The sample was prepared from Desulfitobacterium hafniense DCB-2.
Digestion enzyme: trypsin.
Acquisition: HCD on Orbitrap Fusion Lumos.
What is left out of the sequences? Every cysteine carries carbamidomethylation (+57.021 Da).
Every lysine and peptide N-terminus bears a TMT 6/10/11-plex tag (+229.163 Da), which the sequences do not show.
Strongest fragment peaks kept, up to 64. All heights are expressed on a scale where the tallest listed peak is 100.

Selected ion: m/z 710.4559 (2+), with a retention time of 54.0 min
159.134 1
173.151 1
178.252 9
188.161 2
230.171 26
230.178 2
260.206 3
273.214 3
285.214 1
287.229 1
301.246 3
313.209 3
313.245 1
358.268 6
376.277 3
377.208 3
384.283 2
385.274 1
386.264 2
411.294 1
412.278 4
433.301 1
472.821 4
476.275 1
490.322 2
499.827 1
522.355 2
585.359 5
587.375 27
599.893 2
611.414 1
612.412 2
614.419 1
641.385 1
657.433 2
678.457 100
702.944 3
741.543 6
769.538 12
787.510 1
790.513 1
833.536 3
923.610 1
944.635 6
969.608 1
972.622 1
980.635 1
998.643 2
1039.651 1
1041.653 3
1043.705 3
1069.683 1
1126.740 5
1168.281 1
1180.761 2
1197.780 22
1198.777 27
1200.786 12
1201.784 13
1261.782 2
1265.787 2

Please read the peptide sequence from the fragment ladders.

The precursor sits at m/z 710.4559 with charge 2+, so the neutral mass is 1418.897 Da.

y ions read from the C-terminal end; the starting point is water plus a proton (19.018):
y1 376.277: +357.259 = K(+229.16)
y2 433.301: +57.024 = G
y3 490.322: +57.021 = G
y4 587.375: +97.053 = P
y5 944.635: +357.260 = K(+229.16)
y6 1043.705: +99.070 = V
MH+ exceeds the last y ion by 376.20, corresponding to M(+15.99) with the terminal +229.16

From a start of one proton (1.007), the b ions read from the N-terminal end:
b1 377.208: +376.201 = M(+15.99) with the terminal +229.16
b2 476.275: +99.067 = V
b3 833.536: +357.261 = K(+229.16)

M(ox)VKPGGK is the matched peptide, and its calculated mass is 1418.889 Da.

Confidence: very high
Marked peaks:
ion	m/z
prec-CH4SO++	678.457
y4	587.375
intact tag	230.171
b3-CH4SO	769.538
y5	944.635
y1-H2O	358.268
y5++	472.821
b2-CH4SO	412.278
b3	833.536
y6	1043.705
b1	377.208
y1	376.277
y6++	522.355
y3	490.322
b6-CH4SO	980.635
b5-CH4SO	923.610
y2	433.301
b5-H2O	969.608
b2	476.275